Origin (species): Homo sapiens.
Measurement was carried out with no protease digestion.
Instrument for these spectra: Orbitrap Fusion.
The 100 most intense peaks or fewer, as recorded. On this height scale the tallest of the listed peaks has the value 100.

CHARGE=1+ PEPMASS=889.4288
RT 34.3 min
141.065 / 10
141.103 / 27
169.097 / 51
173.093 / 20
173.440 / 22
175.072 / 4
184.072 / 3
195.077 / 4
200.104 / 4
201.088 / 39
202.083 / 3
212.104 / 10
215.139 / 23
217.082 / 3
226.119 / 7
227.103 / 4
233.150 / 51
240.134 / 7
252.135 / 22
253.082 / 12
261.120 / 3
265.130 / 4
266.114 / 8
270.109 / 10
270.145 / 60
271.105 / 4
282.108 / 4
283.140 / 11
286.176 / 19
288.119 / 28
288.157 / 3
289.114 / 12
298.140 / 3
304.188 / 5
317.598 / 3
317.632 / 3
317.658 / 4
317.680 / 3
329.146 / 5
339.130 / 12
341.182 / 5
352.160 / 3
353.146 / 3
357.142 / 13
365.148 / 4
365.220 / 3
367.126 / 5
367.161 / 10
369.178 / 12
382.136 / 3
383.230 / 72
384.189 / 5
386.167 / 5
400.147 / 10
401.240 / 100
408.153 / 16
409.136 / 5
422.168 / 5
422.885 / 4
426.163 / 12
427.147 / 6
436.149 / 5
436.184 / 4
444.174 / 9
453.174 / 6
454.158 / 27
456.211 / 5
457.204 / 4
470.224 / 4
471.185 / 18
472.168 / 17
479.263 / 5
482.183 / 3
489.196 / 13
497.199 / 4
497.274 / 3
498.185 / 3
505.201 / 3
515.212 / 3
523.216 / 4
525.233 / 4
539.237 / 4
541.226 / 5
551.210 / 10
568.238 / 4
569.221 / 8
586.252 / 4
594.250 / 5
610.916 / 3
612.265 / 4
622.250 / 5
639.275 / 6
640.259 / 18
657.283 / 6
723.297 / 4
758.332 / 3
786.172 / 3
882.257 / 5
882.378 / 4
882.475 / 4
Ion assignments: {"173.09": "a2", "201.09": "b2", "215.14": "y2-18", "233.15": "y2", "252.14": "internal-PAT-18", "270.15": "internal-PAT", "271.11": "internal-SSN-18", "283.14": "internal-NPA", "286.18": "y3-18", "288.12": "b3", "289.11": "internal-SSN", "304.19": "y3", "357.14": "b4-18", "383.23": "y4-18", "384.19": "internal-NPAT", "386.17": "internal-SSNP", "401.24": "y4", "471.19": "b5-18", "472.17": "b5-17", "489.20": "b5", "497.27": "y5-18", "568.24": "b6-18", "569.22": "b6-17", "586.25": "b6", "639.28": "b7-18", "640.26": "b7-17", "657.28": "b7", "758.33": "b8"}
Possible peptides:
  AESSNPATL 99%
PTMs: none | Chemical formula: C36H60N10O16 | Calculated monoisotopic mass: 888.4189 Da | Intensity explained: 55% | Bond coverage: 6 of 8 | Protein match: Plakophilin-4 (PKP4, Q99569) | Observed mass: 888.422 Da | Residues the ladder does not order: A1-E2, S4-N5